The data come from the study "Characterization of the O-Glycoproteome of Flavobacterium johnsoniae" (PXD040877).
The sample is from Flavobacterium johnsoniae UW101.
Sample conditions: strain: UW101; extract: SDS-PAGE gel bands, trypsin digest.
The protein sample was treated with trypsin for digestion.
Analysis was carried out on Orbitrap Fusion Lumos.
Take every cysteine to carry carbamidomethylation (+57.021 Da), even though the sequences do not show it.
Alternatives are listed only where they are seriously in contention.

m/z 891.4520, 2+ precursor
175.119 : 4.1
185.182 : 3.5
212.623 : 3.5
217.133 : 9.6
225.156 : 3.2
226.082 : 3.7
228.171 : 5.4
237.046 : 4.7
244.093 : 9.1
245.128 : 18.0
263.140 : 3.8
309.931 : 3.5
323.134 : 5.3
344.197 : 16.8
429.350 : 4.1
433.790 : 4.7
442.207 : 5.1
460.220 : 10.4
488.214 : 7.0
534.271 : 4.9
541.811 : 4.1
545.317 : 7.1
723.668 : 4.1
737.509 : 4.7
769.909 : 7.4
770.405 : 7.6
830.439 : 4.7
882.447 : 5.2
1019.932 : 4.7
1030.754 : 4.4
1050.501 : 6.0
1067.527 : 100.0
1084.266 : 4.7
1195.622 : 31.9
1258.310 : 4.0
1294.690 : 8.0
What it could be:
- ENPFVKPFYDQNKR: fairly high, 90%
Mods: none | Bond coverage: 6 of 13 | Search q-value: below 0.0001 | Protein match: Uncharacterized protein (Fjoh_0601, A5FMD1) | Protein positions: 1174-1187 | Taxon: Flavobacterium johnsoniae | Observed mass: 1780.889 Da
Labelled peaks:
m/z 175.119: y1
m/z 217.133: internal-PF-CO
m/z 226.082: b2-H2O
m/z 228.171: internal-VK
m/z 244.093: b2
m/z 245.128: internal-PF
m/z 323.134: b3-H2O
m/z 344.197: internal-PFV
m/z 460.220: a4
m/z 488.214: b4
m/z 534.271: y8^2
m/z 545.317: y4
m/z 769.909: y12^2
m/z 770.405: y12^2 13C
m/z 882.447: parent-H2O^2
m/z 1050.501: y8-NH3
m/z 1067.527: y8
m/z 1195.622: y9
m/z 1294.690: y10